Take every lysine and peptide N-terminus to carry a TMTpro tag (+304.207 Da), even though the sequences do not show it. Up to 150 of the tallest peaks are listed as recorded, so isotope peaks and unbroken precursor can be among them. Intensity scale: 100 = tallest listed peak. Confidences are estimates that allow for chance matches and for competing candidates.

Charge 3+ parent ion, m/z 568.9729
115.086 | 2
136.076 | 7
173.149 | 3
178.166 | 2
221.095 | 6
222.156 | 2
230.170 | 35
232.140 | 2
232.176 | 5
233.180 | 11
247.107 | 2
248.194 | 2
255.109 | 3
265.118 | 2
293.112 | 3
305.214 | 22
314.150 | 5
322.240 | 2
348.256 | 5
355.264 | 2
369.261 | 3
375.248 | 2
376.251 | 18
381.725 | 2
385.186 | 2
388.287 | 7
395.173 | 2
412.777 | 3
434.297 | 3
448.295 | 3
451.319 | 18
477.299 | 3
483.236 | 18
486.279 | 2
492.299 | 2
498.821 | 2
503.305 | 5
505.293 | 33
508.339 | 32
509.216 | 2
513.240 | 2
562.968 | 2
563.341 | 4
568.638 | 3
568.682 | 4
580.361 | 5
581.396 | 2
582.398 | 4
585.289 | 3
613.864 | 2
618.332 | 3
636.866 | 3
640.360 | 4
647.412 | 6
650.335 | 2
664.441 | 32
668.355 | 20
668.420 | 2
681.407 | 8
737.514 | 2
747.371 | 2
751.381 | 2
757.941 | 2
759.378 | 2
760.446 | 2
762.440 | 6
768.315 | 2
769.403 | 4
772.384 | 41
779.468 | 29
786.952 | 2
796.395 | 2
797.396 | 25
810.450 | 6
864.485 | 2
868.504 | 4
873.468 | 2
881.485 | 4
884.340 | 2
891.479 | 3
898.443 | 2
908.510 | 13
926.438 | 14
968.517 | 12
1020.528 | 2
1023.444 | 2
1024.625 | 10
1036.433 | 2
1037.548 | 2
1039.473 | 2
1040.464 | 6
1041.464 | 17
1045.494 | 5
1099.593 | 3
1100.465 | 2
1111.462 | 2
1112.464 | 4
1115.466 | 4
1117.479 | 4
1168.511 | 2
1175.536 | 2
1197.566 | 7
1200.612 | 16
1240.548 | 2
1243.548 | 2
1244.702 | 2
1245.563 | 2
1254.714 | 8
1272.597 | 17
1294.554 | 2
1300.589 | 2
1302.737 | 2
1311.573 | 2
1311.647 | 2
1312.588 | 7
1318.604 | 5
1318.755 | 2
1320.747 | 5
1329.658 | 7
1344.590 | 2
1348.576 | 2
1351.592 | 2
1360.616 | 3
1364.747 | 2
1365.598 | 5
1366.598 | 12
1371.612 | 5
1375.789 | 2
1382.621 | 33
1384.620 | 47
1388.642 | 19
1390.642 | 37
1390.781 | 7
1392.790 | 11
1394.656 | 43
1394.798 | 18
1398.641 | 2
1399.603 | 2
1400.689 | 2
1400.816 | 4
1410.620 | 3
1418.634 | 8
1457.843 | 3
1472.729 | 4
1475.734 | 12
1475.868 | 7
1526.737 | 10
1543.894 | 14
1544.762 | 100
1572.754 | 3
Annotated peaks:
451.32: y1 +K
508.34: y2 +G
664.44: y3 +R
779.47: y4 +D
908.51: y5 +E
1037.55: y6 +E
1200.61: y7 +Y
1329.66: y8 +E
376.25: b1 +A
505.29: b2 +E
668.36: b3 +Y
797.40: b4 +E
926.44: b5 +E
1041.46: b6 +D
1197.57: b7 +R
647.41: y3-NH3
762.44: y4-NH3
381.73: y4-NH3++
891.48: y5-NH3
1020.53: y6-NH3
1311.65: y8-H2O
348.26: a1
477.30: a2
640.36: a3
769.40: a4
898.44: a5
562.97: parent-H2O+++
136.08: immonium Y
305.21: whole tag
Possible sequences:
#1 AEYEEDRGK, probability 0.99
Modified residues: only the fixed ones
Chemical formula: C61[13C]14H119N15[15N]4O25
Share of listed intensity explained: 30%
Observed mass: 1703.897 Da
Order taken from the database: none

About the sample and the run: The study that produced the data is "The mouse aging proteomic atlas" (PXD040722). The sample originates from Mus musculus. The sample: strain: C57BL/6J; genotype: wild type; mixed in run: ages 6, 15, 24 and 30 months. Protein cleavage by trypsin. Spectrometer: Orbitrap Fusion Lumos.